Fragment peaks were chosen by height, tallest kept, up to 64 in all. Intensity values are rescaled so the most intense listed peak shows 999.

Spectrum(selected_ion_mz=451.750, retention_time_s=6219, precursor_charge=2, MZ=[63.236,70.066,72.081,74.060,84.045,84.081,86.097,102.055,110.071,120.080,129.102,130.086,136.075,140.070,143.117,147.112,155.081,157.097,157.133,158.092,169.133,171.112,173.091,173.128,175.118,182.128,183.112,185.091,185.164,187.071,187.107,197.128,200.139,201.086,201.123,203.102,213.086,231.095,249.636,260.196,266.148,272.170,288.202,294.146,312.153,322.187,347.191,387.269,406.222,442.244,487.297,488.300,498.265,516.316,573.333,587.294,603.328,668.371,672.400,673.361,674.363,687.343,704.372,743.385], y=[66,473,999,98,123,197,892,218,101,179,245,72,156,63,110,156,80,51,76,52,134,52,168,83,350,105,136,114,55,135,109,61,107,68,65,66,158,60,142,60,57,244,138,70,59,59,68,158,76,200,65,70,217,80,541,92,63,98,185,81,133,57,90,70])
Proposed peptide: ETVGEVLR
Posterior probability: 99%
Mods: none; Molecular formula: C38H67N11O14; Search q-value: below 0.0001; Measured neutral mass: 901.485 Da; Order not fixed by the main ion series: E1-T2
Marked peaks: 72.081 imm(V), 86.097 imm(L/I), 573.333 y5, 175.118 y1, 129.102 VG-CO internal, 102.055 a1, 672.400 y6, 387.269 y3, 213.086 b2-H2O, 288.202 y2, 183.112 TV-H2O internal, 187.071 GE internal, 84.045 imm(E-H2O), 74.060 imm(T), 173.128 TV-CO internal, 516.316 y4, 203.102 a2, 201.123 TV internal, 231.095 b2, 312.153 b3-H2O, 158.092 y1-NH3, 157.097 VG internal

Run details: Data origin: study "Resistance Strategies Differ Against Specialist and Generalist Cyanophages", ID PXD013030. Sample conditions: organism: Synechococcus; treatment: cyanophage infection. Protease for the digest: trypsin. Instrument: Q Exactive; fragmentation: HCD.